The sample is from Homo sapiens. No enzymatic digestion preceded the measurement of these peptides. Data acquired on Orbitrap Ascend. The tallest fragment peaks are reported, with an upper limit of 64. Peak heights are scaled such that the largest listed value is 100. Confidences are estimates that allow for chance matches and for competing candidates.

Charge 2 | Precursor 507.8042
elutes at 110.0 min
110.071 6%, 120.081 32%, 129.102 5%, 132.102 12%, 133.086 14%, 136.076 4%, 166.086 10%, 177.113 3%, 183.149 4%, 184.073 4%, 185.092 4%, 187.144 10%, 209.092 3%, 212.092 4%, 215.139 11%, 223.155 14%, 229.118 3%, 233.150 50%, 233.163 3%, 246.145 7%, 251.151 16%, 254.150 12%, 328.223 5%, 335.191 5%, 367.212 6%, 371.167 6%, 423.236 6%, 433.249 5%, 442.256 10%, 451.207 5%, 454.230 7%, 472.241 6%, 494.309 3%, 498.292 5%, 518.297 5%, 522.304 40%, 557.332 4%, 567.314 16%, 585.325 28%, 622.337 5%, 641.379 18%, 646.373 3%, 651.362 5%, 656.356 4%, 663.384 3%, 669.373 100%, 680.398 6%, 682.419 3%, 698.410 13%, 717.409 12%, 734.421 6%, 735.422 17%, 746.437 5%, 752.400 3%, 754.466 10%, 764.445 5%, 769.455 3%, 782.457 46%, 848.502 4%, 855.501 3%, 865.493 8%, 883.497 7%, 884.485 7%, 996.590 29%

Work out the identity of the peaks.
mz,ion
132.10,y1 +L
233.15,y2 +T
251.15,b2 +HI
423.24,b4 +TA
522.30,b5 +V
669.37,b6 +F
335.19,b6²⁺
782.46,b7 +L
883.50,b8 +T
442.26,b8²⁺
215.14,y2-H2O
328.22,y3-H2O
651.36,b6-H2O
865.49,b8-H2O
433.25,b8-H2O²⁺
223.16,a2
494.31,a5
641.38,a6
754.47,a7
110.07,imm(H)
120.08,imm(F)

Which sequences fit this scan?
HITAVFLTL
Conf.: 99%
Runners-up: -

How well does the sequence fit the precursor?
The computed m/z is 507.8028; the error is therefore +2.8 ppm.

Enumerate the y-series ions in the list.
y1 and y2.

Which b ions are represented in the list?
b2, b4, b5, b6, b7 and b8.

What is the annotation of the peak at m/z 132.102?
The peak at m/z 132.102 comes from y1, that is, the last residue (L), charge 1+.